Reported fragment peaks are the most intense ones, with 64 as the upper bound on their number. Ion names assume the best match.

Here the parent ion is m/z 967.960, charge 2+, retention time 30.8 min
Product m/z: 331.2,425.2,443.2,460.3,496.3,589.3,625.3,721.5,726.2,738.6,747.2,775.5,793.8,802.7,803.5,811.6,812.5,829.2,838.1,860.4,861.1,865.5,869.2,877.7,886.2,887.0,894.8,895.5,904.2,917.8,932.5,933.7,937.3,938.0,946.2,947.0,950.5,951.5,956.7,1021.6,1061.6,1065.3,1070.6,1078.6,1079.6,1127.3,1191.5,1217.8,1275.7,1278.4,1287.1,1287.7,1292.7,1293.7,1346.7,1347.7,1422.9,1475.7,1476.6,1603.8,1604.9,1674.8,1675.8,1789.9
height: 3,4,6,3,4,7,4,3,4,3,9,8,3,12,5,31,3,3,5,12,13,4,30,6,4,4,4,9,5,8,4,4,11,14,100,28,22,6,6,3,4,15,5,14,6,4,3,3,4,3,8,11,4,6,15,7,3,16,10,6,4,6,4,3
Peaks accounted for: 425.2 (b4-H2O) | 460.3 (y4) | 496.3 (b5-H2O) | 589.3 (y5) | 625.3 (b6-H2O) | 726.2 (b7-H2O) | 747.2 (y13^2) | 802.7 (b14^2 or y14-H2O^2) | 811.6 (y14^2) | 865.5 (y7) | 869.2 (y15^2) | 1021.6 (y8) | 1061.6 (y9-NH3) | 1070.6 (b10) | 1078.6 (y9) | 1079.6 (y9 isotope) | 1191.5 (y10) | 1217.8 (b11) | 1275.7 (y11-NH3) | 1292.7 (y11) | 1346.7 (b12) | 1347.7 (b12 isotope) | 1475.7 (b13) | 1476.6 (b13 isotope) | 1674.8 (b15) | 1675.8 (b15 isotope)
Best hit: TPDEAETIGRFEEQANK
Confidence in the match: 99%
Could also be: -
Modifications: none
Elemental formula: C81H127N23O32
Bond coverage: 12 of 16
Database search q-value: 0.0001
Protein match: PROP1-like PPR domain-containing protein (TB927.1.2990, Q4GYS4)
Taxon: Trypanosoma brucei

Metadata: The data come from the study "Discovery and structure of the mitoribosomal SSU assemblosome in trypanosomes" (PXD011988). The sample material stems from Trypanosoma brucei brucei TREU927. Experimental condition: strain: TREU927; material: affinity-purified mitoribosomal small subunit assembly intermediate. Enzyme used for proteolysis: trypsin. The measurements were made on LTQ Orbitrap Elite. Fragment masses are of low resolution, good to about 0.5 m/z.